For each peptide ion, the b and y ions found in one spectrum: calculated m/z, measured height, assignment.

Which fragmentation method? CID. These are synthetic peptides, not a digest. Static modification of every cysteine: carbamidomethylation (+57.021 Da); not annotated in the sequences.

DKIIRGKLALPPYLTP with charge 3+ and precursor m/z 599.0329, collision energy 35
```text
    {179.110, 0.001} [b3++]
    {217.118, 0.041} [y2]
    {244.129, 0.006} [b2]
    {330.202, 0.003} [y3]
    {342.214, 0.001} [b6++]
    {357.213, 0.004} [b3]
    {406.261, 0.013} [b7++]
    {462.803, 0.010} [b8++]
    {470.297, 0.001} [b4]
    {493.266, 0.002} [y4]
    {498.322, 0.025} [b9++]
    {554.864, 0.364} [b10++]
    {556.839, 0.002} [y10++]
    {590.318, 0.013} [y5]
    {603.390, 0.002} [b11++]
    {626.398, 0.004} [b5]
    {651.916, 0.004} [b12++]
    {663.401, 0.003} [y12++]
    {683.420, 0.001} [b6]
    {687.371, 0.020} [y6]
    {719.943, 0.006} [y13++]
    {733.448, 0.109} [b13++]
    {776.485, 0.017} [y14++]
    {789.990, 0.532} [b14++]
    {800.455, 0.001} [y7]
    {811.515, 0.003} [b7]
    {840.514, 1.000} [b15++]
    {840.532, 1.000} [y15++]
    {871.492, 0.001} [y8]
    {924.599, 0.002} [b8]
    {984.576, 0.001} [y9]
    {995.636, 0.001} [b9]
    {1108.720, 0.006} [b10]
    {1112.671, 0.001} [y10]
    {1438.878, 0.001} [y13]
```

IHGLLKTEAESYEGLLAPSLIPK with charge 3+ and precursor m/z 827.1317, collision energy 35
```text
    {244.166, 0.049} [y2]
    {251.150, 0.014} [b2]
    {308.172, 0.004} [b3]
    {357.250, 0.030} [y3]
    {363.231, 0.002} [y7++]
    {382.245, 0.003} [b7++]
    {421.256, 0.011} [b4]
    {470.334, 0.013} [y4]
    {476.315, 0.005} [y9++]
    {482.285, 0.027} [b9++]
    {504.826, 0.002} [y10++]
    {534.340, 0.049} [b5]
    {557.366, 0.010} [y5]
    {569.348, 0.001} [y11++]
    {590.322, 0.010} [b11++]
    {654.419, 0.575} [y6]
    {662.435, 0.053} [b6]
    {671.854, 0.050} [b12++]
    {694.395, 0.011} [y13++]
    {725.456, 0.465} [y7]
    {736.375, 0.230} [b13++]
    {763.482, 0.040} [b7]
    {764.886, 0.156} [b14++]
    {794.435, 0.031} [y15++]
    {838.540, 0.211} [y8]
    {858.956, 0.014} [y16++]
    {877.970, 0.805} [b16++]
    {892.525, 0.013} [b8]
    {909.480, 0.013} [y17++]
    {913.488, 1.000} [b17++]
    {951.624, 0.035} [y9]
    {962.015, 0.030} [b18++]
    {963.562, 0.013} [b9]
    {973.528, 0.009} [y18++]
    {1005.531, 0.021} [b19++]
    {1008.645, 0.117} [y10]
    {1030.070, 0.016} [y19++]
    {1062.073, 0.121} [b20++]
    {1086.612, 0.002} [y20++]
    {1092.605, 0.033} [b10]
    {1115.122, 0.045} [y21++]
    {1118.615, 0.874} [b21++]
    {1137.688, 0.061} [y11]
    {1179.637, 0.009} [b11]
    {1183.652, 0.015} [y22++]
    {1300.751, 0.008} [y12]
    {1342.700, 0.009} [b12]
    {1387.783, 0.001} [y13]
    {1471.743, 0.003} [b13]
    {1516.826, 0.001} [y14]
    {1528.764, 0.001} [b14]
    {1587.863, 0.005} [y15]
    {1641.848, 0.001} [b15]
    {1754.932, 0.001} [b16]
    {1825.969, 0.009} [b17]
```

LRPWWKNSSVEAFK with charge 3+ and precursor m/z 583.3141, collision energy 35
```text
    {183.113, 0.019} [y3++]
    {184.126, 0.007} [b3++]
    {270.192, 0.211} [b2]
    {277.166, 0.013} [b4++]
    {294.181, 0.077} [y2]
    {297.168, 0.012} [y5++]
    {365.218, 0.132} [y3]
    {367.245, 0.021} [b3]
    {370.206, 0.048} [b5++]
    {384.200, 0.021} [y7++]
    {434.253, 0.096} [b6++]
    {441.222, 0.053} [y8++]
    {491.275, 0.353} [b7++]
    {494.261, 0.095} [y4]
    {505.269, 0.153} [y9++]
    {534.791, 0.136} [b8++]
    {553.325, 0.295} [b4]
    {578.307, 0.010} [b9++]
    {593.329, 0.111} [y5]
    {598.309, 0.117} [y10++]
    {627.841, 0.057} [b10++]
    {680.361, 0.285} [y6]
    {691.349, 0.073} [y11++]
    {692.362, 0.108} [b11++]
    {727.881, 0.090} [b12++]
    {739.404, 1.000} [b5]
    {767.393, 0.447} [y7]
    {801.415, 0.197} [b13++]
    {867.499, 0.298} [b6]
    {881.436, 0.788} [y8]
    {981.542, 0.088} [b7]
    {1009.531, 0.060} [y9]
    {1068.574, 0.023} [b8]
    {1155.606, 0.001} [b9]
    {1195.611, 0.011} [y10]
    {1254.674, 0.003} [b10]
    {1381.690, 0.001} [y11]
    {1454.754, 0.001} [b12]
```